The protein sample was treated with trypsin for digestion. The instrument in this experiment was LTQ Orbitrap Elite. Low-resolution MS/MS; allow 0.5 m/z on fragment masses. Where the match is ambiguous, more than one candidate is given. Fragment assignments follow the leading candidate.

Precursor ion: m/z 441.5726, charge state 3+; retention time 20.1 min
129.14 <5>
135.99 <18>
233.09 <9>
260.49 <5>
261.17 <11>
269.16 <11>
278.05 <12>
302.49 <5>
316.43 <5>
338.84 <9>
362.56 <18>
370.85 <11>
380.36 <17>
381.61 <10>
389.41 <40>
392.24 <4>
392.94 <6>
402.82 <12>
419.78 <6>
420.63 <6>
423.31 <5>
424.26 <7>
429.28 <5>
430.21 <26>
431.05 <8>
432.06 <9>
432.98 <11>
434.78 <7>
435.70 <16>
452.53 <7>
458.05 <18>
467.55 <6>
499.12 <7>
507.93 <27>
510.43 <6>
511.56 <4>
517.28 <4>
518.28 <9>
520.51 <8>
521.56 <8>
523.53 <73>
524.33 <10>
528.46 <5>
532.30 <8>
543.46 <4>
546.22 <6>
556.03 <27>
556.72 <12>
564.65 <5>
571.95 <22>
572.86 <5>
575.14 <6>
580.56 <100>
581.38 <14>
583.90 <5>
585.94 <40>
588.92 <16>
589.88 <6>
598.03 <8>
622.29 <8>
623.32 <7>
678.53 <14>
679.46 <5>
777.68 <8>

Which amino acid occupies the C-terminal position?
Residue: lysine (K).

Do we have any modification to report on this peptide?
Nope.

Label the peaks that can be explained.
y4 510.43, y7 +PGL 777.68, y7++ 389.41, y8++ +H 458.05, y9++ +M 523.53, y10++ +N 580.56, b2 +YN 278.05, b4 +MH 546.22, b9++ 532.30, b10++ +L 588.92, y1-H2O 129.14, b2-NH3 261.17, precursor-H2O+++ 435.70, immonium Y 135.99

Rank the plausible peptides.
YNMHPGLHLLK
ID confidence: 99%

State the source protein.
TRUD domain-containing protein (TB927.1.1600, Q4GZ59), residues 972 to 982.